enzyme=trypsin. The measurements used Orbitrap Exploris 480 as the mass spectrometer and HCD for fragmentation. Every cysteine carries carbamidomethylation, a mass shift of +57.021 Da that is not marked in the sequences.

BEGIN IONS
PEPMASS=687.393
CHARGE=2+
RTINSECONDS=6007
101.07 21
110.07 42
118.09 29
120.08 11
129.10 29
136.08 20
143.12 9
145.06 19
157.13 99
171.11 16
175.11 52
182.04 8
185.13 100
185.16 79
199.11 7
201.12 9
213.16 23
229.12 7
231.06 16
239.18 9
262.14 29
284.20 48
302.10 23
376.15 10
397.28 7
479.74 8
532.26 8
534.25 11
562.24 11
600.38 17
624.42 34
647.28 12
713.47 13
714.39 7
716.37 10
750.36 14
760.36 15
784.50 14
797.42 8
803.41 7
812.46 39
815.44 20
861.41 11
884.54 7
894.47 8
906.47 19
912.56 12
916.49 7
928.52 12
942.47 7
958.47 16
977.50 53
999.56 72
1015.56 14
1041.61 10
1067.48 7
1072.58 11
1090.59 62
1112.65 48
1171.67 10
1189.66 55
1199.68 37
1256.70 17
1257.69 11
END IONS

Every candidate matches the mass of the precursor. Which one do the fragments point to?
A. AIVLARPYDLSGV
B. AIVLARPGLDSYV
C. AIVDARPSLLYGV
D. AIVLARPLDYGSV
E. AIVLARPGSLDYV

Option: A; peptide: AIVLARPYDLSGV.

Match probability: 0.99
Annotated peaks: 118.09 y1; 136.08 Imm-Y; 145.06 internal SG; 157.13 a2; 175.11 y2; 185.13 b2; 201.12 internal LS; 229.12 internal DL; 262.14 y3; 284.20 b3; 376.15 internal PYD; 397.28 b4; 624.42 b6; 884.54 b8; 906.47 y8; 977.50 y9; 999.56 b9; 1072.58 y10-H2O; 1090.59 y10; 1112.65 b10; 1189.66 y11; 1199.68 b11; 1256.70 b12
Likely interfering peptide: VLDDAVGIDHGFMTTIHSYTGDQPTLDTM[Oxidation]HK/5 at m/z 687.12, with 213.16 b2; 532.26 y4; 647.28 y5; 760.36 y6; 861.41 y7; 958.47 y8